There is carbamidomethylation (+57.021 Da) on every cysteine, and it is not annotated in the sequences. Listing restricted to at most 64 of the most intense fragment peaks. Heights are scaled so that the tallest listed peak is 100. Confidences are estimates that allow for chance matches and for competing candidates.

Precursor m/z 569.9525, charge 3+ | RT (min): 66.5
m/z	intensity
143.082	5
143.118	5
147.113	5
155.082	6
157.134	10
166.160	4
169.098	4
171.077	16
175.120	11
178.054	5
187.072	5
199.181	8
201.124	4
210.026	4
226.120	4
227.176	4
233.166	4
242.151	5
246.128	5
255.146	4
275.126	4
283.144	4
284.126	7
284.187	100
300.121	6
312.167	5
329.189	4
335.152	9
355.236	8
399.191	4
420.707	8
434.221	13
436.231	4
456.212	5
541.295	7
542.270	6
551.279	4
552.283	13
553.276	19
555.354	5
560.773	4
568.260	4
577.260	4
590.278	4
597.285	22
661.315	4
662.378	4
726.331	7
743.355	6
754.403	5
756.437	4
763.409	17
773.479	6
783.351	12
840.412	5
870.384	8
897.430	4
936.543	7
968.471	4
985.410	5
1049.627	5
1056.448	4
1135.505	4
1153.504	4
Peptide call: LLQVTPADSGEYVCR - 99%
Modified residues: only the fixed ones; Formula: C73H118N20O25S; Error: +3.5 ppm; Matched intensity: 26%; From protein: Basement membrane-specific heparan sulfate proteoglycan core protein (HSPG2, P98160); Order not fixed by the main ion series: V4-T5
Fragment annotation:
y1	175.120
a2	199.181
b2	227.176
internal PAD	284.126
y2	335.152
b3	355.236
y3	434.221
b5	555.354
y10²⁺	577.260
y4	597.285
y5	726.331
y6	783.351
y7	870.384
y8	985.410
y9	1056.448
y10	1153.504

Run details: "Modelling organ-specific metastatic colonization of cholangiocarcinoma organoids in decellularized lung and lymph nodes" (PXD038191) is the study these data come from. Sample from Homo sapiens. Sample conditions: material: decellularized lung tissue. The protease used was trypsin. The peptide ions were fragmented by HCD; the mass spectrometer was Orbitrap Fusion Lumos.